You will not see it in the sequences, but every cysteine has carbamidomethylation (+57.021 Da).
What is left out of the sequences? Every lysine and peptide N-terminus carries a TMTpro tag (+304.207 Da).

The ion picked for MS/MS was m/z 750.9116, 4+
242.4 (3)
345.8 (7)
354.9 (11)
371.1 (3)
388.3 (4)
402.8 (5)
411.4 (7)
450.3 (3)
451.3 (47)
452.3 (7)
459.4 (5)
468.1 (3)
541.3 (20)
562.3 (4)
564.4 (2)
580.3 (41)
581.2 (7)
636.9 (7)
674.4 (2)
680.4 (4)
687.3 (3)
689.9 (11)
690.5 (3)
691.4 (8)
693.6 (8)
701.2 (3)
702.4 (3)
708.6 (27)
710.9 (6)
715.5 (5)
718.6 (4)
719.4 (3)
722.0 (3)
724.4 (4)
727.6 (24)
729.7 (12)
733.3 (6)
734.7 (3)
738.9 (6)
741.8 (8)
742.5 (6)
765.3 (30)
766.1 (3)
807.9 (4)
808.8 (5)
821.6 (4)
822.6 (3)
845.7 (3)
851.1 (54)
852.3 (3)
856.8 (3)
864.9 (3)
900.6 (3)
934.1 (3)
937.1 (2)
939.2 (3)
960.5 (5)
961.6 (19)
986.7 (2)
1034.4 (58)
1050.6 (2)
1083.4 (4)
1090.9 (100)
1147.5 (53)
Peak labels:
y1 +K: 451.3
y2 +E: 580.3
y3 +Q: 708.6
y3++: 354.9
y4 +I: 821.6
y12++: 864.9
b9++: 693.6
b13++: 934.1
b15++ +AE: 1034.4
b16++ +I: 1090.9
b17++ +I: 1147.5
y3-NH3: 691.4
y1 13C: 452.3
y2 13C: 581.2
Ranking:
* ENQQIINQIQESHAEIIQEK	0.90
Mods: only the fixed ones | Chemical formula: C117[13C]14H216N32[15N]4O43 | Matched intensity: 53% | Backbone bonds with an ion: 8 of 19 | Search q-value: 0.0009 | Protein: RB1-inducible coiled-coil protein 1 (RB1CC1, Q8TDY2) | Order not fixed by the main ion series: E1-Q8, Q10-H13, A14-E15

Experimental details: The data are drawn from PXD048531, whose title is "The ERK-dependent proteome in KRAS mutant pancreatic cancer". The sample comes from Homo sapiens. Proteins were proteolysed with trypsin. Instrument: Orbitrap Fusion Lumos; fragmentation: CID. Fragments were measured at unit resolution, so match them within 0.5 m/z.